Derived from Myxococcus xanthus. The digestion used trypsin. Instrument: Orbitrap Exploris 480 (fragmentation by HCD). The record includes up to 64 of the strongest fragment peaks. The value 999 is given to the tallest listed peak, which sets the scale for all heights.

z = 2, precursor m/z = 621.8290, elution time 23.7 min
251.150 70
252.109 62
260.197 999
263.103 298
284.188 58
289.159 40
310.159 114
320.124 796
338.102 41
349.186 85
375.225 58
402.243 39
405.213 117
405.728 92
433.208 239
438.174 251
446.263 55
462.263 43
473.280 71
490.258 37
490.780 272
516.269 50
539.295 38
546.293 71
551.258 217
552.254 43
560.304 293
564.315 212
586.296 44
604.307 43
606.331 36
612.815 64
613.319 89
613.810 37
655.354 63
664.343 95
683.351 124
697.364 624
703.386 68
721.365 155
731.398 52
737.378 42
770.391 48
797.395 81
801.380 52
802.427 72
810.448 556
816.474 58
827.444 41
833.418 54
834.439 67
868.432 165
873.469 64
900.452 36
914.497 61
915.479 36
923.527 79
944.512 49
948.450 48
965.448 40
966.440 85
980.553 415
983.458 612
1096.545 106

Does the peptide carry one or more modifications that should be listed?
Nope.

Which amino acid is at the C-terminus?
Lysine [K].

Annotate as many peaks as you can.
260.197 = y2, 375.225 = y3, 446.263 = y4, 560.304 = y5, 697.364 = y6, 349.186 = y6++, 810.448 = y7, 405.728 = y7++, 923.527 = y8, 980.553 = y9, 490.780 = y9++, 564.315 = y10++, 263.103 = b2, 320.124 = b3, 433.208 = b4, 546.293 = b5, 683.351 = b6, 797.395 = b7, 868.432 = b8, 983.458 = b9, 1096.545 = b10, 965.448 = b9-H2O, 966.440 = b9-NH3, 405.213 = a4, 655.354 = a6, 613.319 = parent-NH3++, 251.150 = int(LH), 252.109 = int(HN), 438.174 = int(HNAD)

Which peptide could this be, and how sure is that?
DFGLLHNADLK
How sure: near certain, 99%
Alternatives: none

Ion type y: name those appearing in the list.
y2, y3, y4, y5, y6, y7, y8, y9 and y10.

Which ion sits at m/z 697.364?
The peak at m/z 697.364 is the ion y6, which here means the last 6 residues (HNADLK), charge 1+.

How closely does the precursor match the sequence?
The m/z calculates to 621.8275, so the error is +2.4 ppm.